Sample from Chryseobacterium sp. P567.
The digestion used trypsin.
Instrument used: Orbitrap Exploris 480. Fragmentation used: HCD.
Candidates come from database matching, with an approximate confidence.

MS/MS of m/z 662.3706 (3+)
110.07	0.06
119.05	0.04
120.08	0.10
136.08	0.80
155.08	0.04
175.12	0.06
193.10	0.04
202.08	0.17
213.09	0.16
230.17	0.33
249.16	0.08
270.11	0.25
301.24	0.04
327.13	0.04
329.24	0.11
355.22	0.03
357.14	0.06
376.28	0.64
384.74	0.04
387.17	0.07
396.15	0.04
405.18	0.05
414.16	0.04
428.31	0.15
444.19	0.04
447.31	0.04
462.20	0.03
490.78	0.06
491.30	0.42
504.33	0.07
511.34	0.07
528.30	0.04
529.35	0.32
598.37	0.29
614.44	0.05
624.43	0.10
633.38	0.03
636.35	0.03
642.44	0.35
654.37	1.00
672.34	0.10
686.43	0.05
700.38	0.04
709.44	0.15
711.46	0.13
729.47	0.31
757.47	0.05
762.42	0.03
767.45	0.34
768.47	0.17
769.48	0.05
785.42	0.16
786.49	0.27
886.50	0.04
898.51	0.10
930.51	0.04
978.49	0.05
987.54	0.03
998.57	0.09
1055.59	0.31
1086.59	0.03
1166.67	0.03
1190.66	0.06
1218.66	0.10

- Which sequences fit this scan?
  * [TMT6plex]-VVTISGPDGYIYDK[TMT6plex] [0.99]

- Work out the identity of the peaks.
  y1+ 376.28
y2+ 491.30
y3+ 654.37
y4+ 767.45
y5+ 930.51
y6+ 987.54
y10++ 672.34
b1+ 329.24
b2+ 428.31
b3+ 529.35
b4+ 642.44
b5+ 729.47
b6+ 786.49
b8+ 998.57
b9+ 1055.59
b10+ 1218.66
y3-H2O+ 636.35
b3-H2O+ 511.34
b4-H2O+ 624.43
b5-H2O+ 711.46
a1+ 301.24
a4+ 614.44
a10+ 1190.66
internal GP 155.08
internal PD 213.09
internal GPD 270.11
internal GPDG 327.13
internal SGPD 357.14
immonium Y 136.08
intact tag 230.17

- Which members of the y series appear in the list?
  y1, y2, y3, y4, y5, y6 and y10.